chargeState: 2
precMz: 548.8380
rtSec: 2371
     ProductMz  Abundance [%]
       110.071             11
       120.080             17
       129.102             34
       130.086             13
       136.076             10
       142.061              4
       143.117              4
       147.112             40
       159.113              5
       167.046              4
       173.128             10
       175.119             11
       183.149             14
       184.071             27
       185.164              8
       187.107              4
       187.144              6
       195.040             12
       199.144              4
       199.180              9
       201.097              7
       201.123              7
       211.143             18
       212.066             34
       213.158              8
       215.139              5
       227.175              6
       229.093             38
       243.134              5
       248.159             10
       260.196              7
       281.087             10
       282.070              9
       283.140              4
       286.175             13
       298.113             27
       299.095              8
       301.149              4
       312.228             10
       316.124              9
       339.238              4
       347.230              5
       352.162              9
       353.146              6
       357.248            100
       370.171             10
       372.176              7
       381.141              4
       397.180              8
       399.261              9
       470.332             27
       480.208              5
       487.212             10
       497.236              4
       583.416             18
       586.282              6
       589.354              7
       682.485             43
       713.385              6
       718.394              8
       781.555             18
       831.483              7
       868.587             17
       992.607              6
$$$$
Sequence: NNSVVILPIK
Match confidence: high
Elemental formula: C50H89N13O14; Monoisotopic mass: 1095.6652 Da; Bond coverage: 8 of 9; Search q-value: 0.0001; Order taken from the database: none
Identified fragments:
129.102 → y1-H2O
130.086 → y1-NH3
147.112 → y1
159.113 → internal SV-CO
183.149 → internal LP-CO
185.164 → internal VI-CO
187.107 → internal SV
199.144 → internal VV
201.097 → a2
211.143 → internal LP
212.066 → b2-NH3
213.158 → internal VI
229.093 → b2
260.196 → y2
283.140 → internal NSV-H2O
286.175 → internal SVV
298.113 → b3-H2O
299.095 → b3-NH3
301.149 → internal NSV
312.228 → internal VVI
316.124 → b3
339.238 → y3-H2O
357.248 → y3
397.180 → b4-H2O
399.261 → internal SVVI
470.332 → y4
497.236 → b5-NH3
583.416 → y5
682.485 → y6
781.555 → y7
868.587 → y8
Another precursor seems to contribute: LIKGDGEVLEEIVTK (3+, m/z 548.31): b2 227.175, y2 248.159, y3 347.230, y5 589.354, b7 713.385, y6 718.394, y7 831.483

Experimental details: Proteolysis was carried out with trypsin. Tandem mass spectra were obtained on Orbitrap Exploris 480 by means of HCD fragmentation.